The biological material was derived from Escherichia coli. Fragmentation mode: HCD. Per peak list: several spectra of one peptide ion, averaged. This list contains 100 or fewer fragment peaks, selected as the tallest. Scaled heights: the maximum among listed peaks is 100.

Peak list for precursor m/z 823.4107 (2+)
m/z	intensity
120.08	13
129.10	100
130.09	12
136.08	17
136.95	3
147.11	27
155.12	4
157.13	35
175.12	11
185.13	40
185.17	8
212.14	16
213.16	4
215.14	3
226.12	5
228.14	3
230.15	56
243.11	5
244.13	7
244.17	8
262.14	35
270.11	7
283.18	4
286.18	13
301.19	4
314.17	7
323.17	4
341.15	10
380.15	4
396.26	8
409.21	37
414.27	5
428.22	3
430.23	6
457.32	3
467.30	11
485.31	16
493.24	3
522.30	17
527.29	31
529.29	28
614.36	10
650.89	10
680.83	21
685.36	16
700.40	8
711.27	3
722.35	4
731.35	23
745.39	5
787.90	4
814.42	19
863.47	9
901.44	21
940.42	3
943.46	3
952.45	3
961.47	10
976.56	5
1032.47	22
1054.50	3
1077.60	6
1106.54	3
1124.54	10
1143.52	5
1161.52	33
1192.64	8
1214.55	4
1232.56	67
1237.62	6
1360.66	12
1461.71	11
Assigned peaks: 147.11 y1 +K, 262.14 y2 +D, 409.21 y3 +F, 522.30 y4 +L, 685.36 y5 +Y, 901.44 y7 +SE, 1032.47 y8 +M, 1161.52 y9 +E, 1232.56 y10 +A, 1360.66 y11 +K, 680.83 y11²⁺, 1461.71 y12 +T, 731.35 y12²⁺, 787.90 y13²⁺ +L, 185.13 b2 +AL, 286.18 b3 +T, 414.27 b4 +K, 485.31 b5 +A, 614.36 b6 +E, 745.39 b7 +M, 961.47 b9 +SE, 1124.54 b10 +Y, 1237.62 b11 +L, 129.10 y1-H2O, 130.09 y1-NH3, 244.13 y2-H2O, 1143.52 y9-H2O, 1214.55 y10-H2O, 722.35 y12-H2O²⁺, 396.26 b4-H2O, 467.30 b5-H2O, 943.46 b9-H2O, 1106.54 b10-H2O, 157.13 a2, 457.32 a5, 212.14 int(TK-H2O), 215.14 int(LT), 230.15 int(TK), 283.18 int(TKA-H2O), 301.19 int(TKA), 380.15 int(SEY), 430.23 int(TKAE), 493.24 int(SEYL), 120.08 F immonium, 136.08 Y immonium
Best hit: ALTKAEMSEYLFDK
Posterior probability: 0.99
Molecular formula: C74H116N16O24S
Calculated monoisotopic mass: 1644.8069 Da
Protein's organism: Escherichia coli
Order not shown by the fragments: S8-E9